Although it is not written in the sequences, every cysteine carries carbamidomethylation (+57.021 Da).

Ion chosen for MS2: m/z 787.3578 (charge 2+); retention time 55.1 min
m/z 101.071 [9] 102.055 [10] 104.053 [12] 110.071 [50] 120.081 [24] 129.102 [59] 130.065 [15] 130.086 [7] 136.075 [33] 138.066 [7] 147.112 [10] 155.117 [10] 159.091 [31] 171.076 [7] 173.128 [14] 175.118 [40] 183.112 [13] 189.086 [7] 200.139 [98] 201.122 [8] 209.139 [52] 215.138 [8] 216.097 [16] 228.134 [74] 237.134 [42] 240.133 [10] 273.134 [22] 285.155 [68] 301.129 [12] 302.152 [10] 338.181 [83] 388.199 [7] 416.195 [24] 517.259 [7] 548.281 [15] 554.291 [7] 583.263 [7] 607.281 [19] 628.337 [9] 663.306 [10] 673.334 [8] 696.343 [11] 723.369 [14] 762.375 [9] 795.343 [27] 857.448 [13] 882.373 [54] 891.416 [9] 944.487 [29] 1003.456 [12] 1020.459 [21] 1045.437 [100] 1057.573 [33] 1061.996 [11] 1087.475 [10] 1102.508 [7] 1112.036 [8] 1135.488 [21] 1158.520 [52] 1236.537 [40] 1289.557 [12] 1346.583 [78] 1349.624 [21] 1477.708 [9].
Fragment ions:
* 104.053 = imm. M
* 136.075 = imm. Y
* 175.118 = y1+
* 200.139 = a2+
* 228.134 = b2+
* 285.155 = b3+
* 302.152 = int(IGM)
* 338.181 = y2+
* 388.199 = a4+
* 416.195 = b4+
* 607.281 = y5+
* 795.343 = y7+
* 882.373 = y8+
* 1045.437 = y9+
* 1158.520 = y10+
* 1236.537 = b12+
* 1289.557 = y11+
* 1346.583 = y12+
Best hit: NIGMIYSGMGPDYR
Posterior probability: 99%
Molecular formula: C68H104N18O21S2
Monoisotopic mass: 1572.7065 Da
Precursor mass error: -3.5 ppm
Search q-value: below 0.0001

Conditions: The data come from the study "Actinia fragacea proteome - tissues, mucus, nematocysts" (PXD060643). Species: Actinia fragacea. For digestion, trypsin was used. Acquisition instrument: Q Exactive HF.